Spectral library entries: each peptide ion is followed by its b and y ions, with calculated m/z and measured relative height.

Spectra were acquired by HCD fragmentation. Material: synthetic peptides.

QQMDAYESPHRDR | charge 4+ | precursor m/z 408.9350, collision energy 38
175.1190/1.00 [y1]
227.4577/0.04 [y5+++]
257.1244/0.17 [b2]
290.1459/0.09 [y2]
292.1566/0.11 [y4++]
340.6830/0.33 [y5++]
384.1990/0.63 [y6++]
388.1649/0.03 [b3]
448.7203/0.45 [y7++]
503.1919/0.03 [b4]
530.2520/0.21 [y8++]
565.7705/0.03 [y9++]
574.2289/0.07 [b5]

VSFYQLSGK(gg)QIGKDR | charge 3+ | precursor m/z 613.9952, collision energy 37
175.1190/0.51 [y1]
187.1077/0.24 [b2]
290.1459/0.19 [y2]
334.1761/0.03 [b3]
418.2408/0.10 [y3]
475.2623/1.00 [y4]
479.7751/0.13 [y7++]
508.2858/0.23 [y8++]
551.8018/0.53 [y9++]
588.3464/0.45 [y5]
608.3439/0.39 [y10++]
672.3731/0.09 [y11++]
683.3617/0.03 [b11++]
716.4050/0.53 [y6]
753.9048/0.18 [y12++]
827.4390/0.03 [y13++]
870.9550/0.07 [y14++]
958.5428/0.12 [y7]
1015.5643/0.48 [y8]
1102.5963/1.00 [y9]
1215.6804/0.50 [y10]
1343.7390/0.11 [y11]

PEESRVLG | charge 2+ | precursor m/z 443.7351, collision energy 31
189.1234/0.02 [y2]
227.1026/0.16 [b2]
300.1428/0.09 [b5++]
349.6770/0.08 [b6++]
356.1452/0.04 [b3]
406.2191/0.05 [b7++]
531.3250/0.26 [y5]
599.2784/0.04 [b5]
660.3675/0.70 [y6]
698.3468/0.05 [b6]
789.4101/1.00 [y7]

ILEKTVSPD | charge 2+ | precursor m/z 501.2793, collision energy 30
134.0448/0.04 [y1]
227.1754/0.26 [b2]
231.0975/1.00 [y2]
318.1296/0.18 [y3]
356.2180/0.04 [b3]
444.7373/0.03 [y8++]
484.3130/0.03 [b4]
518.2457/0.03 [y5]
585.3607/0.06 [b5]
646.3406/0.12 [y6]
684.4291/0.04 [b6]
771.4611/0.23 [b7]
775.3832/0.55 [y7]
888.4673/0.24 [y8]

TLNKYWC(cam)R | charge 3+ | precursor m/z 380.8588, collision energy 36
175.1190/0.42 [y1]
215.1390/0.04 [b2]
335.1496/0.28 [y2]
406.6972/0.03 [y5++]
521.2289/0.84 [y3]
684.2922/1.00 [y4]
812.3872/0.13 [y5]
926.4301/0.03 [y6]

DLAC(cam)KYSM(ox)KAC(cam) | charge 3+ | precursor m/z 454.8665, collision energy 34
179.0485/1.00 [y1]
229.1183/0.42 [b2]
250.0856/0.27 [y2]
300.1554/0.02 [b3]
378.1806/0.28 [y3]
452.2068/0.31 [y7++]
525.2159/0.08 [y4]
532.2221/0.31 [y8++]
567.7407/0.34 [y9++]
612.2480/0.27 [y5]
775.3113/0.29 [y6]
903.4063/0.15 [y7]

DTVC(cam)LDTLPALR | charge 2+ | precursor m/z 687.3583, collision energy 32
175.1190/0.09 [y1]
217.0819/0.19 [b2]
288.2030/0.02 [y2]
316.1503/0.10 [b3]
359.2401/0.02 [y3]
456.2929/0.49 [y4]
476.1810/0.09 [b4]
529.7868/0.06 [y9++]
569.3770/0.15 [y5]
579.3210/0.02 [y10++]
589.2650/0.03 [b5]
670.4246/0.45 [y6]
785.4516/1.00 [y7]
898.5356/0.59 [y8]
1058.5663/0.59 [y9]
1157.6348/0.06 [y10]

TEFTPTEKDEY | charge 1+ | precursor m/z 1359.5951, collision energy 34
182.0812/0.03 [y1]
231.0975/1.00 [b2]
378.1660/0.43 [b3]
426.1507/0.03 [y3]
479.2137/0.24 [b4]
554.2457/0.68 [y4]
576.2664/0.05 [b5]
677.3141/0.03 [b6]
683.2883/0.23 [y5]
784.3359/0.10 [y6]
806.3567/0.03 [b7]
881.3887/0.68 [y7]
934.4517/0.01 [b8]
982.4364/0.09 [y8]
1049.4786/0.13 [b9]
1129.5048/0.03 [y9]
1178.5211/0.08 [b10]